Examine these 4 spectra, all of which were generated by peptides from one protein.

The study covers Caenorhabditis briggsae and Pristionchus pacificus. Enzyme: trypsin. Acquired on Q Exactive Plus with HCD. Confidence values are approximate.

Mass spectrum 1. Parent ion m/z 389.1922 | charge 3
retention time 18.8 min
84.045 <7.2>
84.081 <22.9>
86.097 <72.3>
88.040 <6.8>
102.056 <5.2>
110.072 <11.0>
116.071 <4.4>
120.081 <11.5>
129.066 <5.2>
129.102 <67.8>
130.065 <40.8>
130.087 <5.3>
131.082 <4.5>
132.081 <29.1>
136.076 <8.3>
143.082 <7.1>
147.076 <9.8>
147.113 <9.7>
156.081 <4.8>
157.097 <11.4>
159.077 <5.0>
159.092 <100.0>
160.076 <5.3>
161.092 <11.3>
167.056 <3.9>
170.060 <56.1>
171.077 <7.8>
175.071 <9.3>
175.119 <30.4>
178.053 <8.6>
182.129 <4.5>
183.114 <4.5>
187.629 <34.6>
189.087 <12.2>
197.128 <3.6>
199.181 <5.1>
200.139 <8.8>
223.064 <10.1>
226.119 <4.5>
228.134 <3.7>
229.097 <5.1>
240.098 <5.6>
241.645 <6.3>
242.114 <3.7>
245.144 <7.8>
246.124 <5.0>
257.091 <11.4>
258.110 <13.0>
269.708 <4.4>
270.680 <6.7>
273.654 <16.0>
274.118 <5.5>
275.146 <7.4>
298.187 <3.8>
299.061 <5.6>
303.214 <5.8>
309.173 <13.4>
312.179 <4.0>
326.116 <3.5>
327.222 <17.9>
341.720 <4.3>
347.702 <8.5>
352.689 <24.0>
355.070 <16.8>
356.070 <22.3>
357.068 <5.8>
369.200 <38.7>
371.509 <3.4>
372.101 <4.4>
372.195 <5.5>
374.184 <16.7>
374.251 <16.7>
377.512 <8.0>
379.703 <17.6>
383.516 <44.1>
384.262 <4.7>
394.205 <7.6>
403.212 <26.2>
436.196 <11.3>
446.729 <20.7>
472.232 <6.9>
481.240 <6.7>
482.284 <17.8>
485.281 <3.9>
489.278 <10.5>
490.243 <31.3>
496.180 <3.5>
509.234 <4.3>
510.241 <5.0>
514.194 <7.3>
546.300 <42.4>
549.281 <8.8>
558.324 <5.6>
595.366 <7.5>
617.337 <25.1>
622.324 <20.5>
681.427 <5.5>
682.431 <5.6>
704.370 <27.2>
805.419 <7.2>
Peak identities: 84.081 immonium K-NH3, 88.040 immonium D, 159.092 immonium W, 175.119 y1, 187.629 y3²⁺, 245.144 y4²⁺, 246.124 a2, 273.654 y5²⁺, 274.118 b2, 303.214 y2, 309.173 y6²⁺, 352.689 y7²⁺, 374.251 y3, 383.516 parent-NH3³⁺, 394.205 y8-H2O²⁺, 403.212 y8²⁺, 446.729 y9²⁺, 481.240 y10-H2O²⁺, 489.278 y4, 490.243 y10²⁺, 546.300 y5, 617.337 y6, 704.370 y7, 805.419 y8
Peptide: WSSTSAGDAKR (99%)

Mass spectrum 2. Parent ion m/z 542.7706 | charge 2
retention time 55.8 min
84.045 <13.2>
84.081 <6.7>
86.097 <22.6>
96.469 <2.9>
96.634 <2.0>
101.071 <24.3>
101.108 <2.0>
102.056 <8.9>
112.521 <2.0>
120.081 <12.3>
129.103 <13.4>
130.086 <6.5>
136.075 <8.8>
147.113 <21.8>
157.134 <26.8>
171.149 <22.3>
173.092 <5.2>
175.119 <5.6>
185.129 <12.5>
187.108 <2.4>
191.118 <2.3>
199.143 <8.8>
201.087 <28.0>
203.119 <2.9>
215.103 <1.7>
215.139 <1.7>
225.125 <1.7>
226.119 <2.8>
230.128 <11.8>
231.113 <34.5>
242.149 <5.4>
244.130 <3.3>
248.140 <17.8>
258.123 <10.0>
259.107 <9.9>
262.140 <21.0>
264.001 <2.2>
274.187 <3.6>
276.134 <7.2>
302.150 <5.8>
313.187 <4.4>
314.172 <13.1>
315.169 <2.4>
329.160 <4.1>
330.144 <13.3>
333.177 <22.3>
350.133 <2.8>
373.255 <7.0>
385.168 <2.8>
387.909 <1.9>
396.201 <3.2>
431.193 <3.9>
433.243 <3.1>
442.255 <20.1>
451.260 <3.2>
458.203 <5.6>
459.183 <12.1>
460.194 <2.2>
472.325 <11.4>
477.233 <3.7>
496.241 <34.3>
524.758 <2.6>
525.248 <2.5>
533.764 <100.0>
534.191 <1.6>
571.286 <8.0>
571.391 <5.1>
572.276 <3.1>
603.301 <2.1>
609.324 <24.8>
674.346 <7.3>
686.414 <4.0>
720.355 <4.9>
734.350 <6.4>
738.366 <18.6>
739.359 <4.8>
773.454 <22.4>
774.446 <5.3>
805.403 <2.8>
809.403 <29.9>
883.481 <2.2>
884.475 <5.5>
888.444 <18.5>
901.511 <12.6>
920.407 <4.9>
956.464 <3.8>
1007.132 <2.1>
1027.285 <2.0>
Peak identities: 84.045 immonium E-H2O, 84.081 immonium K-NH3, 86.097 immonium L/I, 101.071 a1, 101.108 immonium K, 102.056 immonium E, 120.081 immonium F, 129.103 y1-H2O, 130.086 y1-NH3, 136.075 immonium Y, 147.113 y1, 173.092 int. AE-CO, 201.087 int. AE, 244.130 y2-H2O, 248.140 a2, 258.123 b2-H2O, 259.107 b2-NH3, 262.140 y2, 276.134 b2, 314.172 int. AEI, 315.169 y3-H2O, 329.160 b3-H2O, 330.144 b3-NH3, 333.177 y3, 350.133 int. YAD, 396.201 y7-H2O²⁺, 458.203 b4-H2O, 459.183 b4-NH3, 477.233 int. AEIY, 496.241 y4, 533.764 parent-H2O²⁺, 571.286 b5-H2O, 572.276 b5-NH3, 609.324 y5, 720.355 y6-H2O, 734.350 b6-H2O, 738.366 y6, 809.403 y7, 920.407 b8-H2O, 956.464 y8
Peptide: QFAEIYADK (99%)

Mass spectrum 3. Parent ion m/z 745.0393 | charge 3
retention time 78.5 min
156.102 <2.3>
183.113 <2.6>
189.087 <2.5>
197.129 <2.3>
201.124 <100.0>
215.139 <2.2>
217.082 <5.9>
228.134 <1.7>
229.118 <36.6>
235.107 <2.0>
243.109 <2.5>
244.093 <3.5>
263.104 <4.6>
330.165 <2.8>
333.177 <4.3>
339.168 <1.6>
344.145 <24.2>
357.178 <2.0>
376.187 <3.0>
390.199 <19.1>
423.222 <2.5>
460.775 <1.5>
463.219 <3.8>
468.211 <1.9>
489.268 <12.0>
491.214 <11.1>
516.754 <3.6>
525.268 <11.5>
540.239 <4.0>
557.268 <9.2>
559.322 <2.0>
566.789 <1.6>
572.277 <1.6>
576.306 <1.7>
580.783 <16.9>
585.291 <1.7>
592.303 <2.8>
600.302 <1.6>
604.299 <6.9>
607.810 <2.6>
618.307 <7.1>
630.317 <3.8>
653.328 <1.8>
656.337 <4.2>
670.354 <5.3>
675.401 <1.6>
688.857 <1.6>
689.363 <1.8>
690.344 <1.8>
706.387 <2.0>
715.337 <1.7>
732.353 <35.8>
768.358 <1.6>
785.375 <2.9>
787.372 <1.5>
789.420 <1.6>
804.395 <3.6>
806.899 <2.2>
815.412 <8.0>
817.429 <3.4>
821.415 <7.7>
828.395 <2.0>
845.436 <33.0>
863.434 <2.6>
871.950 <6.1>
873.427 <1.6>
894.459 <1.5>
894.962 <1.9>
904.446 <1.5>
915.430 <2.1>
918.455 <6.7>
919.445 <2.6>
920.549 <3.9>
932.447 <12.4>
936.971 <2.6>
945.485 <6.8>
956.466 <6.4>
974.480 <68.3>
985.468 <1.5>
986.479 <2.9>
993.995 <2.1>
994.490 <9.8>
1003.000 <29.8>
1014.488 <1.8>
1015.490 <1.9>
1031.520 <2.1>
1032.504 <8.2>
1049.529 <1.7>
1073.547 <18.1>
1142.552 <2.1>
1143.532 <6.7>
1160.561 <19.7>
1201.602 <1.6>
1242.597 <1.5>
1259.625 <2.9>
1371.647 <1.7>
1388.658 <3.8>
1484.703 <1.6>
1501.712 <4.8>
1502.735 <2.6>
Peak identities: 201.124 a2, 228.134 int. QV, 229.118 b2, 235.107 int. DF-CO, 243.109 int. NQ, 244.093 int. EN, 263.104 int. DF, 333.177 y3, 339.168 int. QVE-H2O, 344.145 b3, 357.178 int. QVE, 376.187 int. IDF, 390.199 y4, 423.222 y8²⁺, 463.219 a4, 489.268 y5, 491.214 b4, 516.754 b9²⁺, 576.306 a5, 580.783 b10²⁺, 592.303 y11-H2O²⁺, 600.302 y6-H2O, 604.299 b5, 618.307 y6, 630.317 b11²⁺, 732.353 y7, 789.420 b7, 806.899 y15-NH3²⁺, 815.412 y15²⁺, 845.436 y8, 863.434 y16-NH3²⁺, 871.950 y16²⁺, 918.455 b8, 936.971 y17-NH3²⁺, 945.485 y17²⁺, 956.466 y9-H2O, 974.480 y9, 993.995 y18-H2O²⁺, 994.490 y18-NH3²⁺, 1003.000 y18²⁺, 1014.488 b9-H2O, 1015.490 b9-H2O M+1, 1032.504 b9, 1073.547 y10, 1142.552 b10-H2O, 1143.532 b10-NH3, 1160.561 b10, 1201.602 y11, 1242.597 b11-NH3, 1259.625 b11, 1371.647 b12-NH3, 1388.658 b12, 1501.712 y14
Peptide: DIDFIKGENQVEINEVGGEK (99%)

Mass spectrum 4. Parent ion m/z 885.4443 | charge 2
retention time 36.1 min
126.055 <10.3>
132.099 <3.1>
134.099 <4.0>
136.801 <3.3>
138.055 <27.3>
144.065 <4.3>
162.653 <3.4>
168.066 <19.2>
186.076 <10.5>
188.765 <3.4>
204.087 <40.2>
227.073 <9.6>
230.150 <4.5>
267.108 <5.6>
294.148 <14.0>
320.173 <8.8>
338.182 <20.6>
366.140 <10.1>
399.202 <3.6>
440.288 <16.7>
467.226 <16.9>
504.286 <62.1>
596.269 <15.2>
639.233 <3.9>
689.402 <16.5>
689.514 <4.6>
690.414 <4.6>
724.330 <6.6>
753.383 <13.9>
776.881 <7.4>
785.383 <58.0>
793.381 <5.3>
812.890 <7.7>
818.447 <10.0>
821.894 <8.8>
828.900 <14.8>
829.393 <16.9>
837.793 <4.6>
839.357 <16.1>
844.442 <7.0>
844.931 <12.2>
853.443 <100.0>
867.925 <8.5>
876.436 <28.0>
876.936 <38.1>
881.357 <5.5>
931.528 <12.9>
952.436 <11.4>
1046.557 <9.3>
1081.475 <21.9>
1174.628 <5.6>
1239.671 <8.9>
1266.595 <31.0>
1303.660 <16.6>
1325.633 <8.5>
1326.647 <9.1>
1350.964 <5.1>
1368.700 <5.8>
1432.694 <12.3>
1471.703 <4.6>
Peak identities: 230.150 y2-CH4SO, 267.108 int. HE, 294.148 y2, 320.173 b3-H2O, 338.182 b3, 440.288 y4-CH4SO, 467.226 b4, 504.286 y4, 596.269 b5, 689.402 y6, 724.330 b6, 753.383 y13-CH4SO²⁺, 776.881 y13-NH3²⁺, 785.383 y13²⁺, 818.447 y7, 828.900 y14²⁺, 839.357 b7, 853.443 parent-CH4SO²⁺, 876.436 parent-H2O²⁺, 876.936 parent-NH3²⁺, 931.528 y8, 952.436 b8, 1046.557 y9, 1081.475 b9, 1174.628 y10, 1266.595 b11, 1303.660 y11, 1368.700 y12-CH4SO, 1432.694 y12
Peptide: LSHEEQDLEGKPLM(+15.99)K (99%)

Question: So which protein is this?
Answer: Pyruvate kinase (WBGene00108891, A0A2A6BV53, Pristionchus pacificus).

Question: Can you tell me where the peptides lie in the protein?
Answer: DIDFIKGENQVEINEVGGEK (85-104), QFAEIYADK (238-246), WSSTSAGDAKR (271-281), LSHEEQDLEGKPLMK (317-331).

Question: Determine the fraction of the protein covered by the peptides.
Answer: Out of 1440 residues, 55; that is 4%.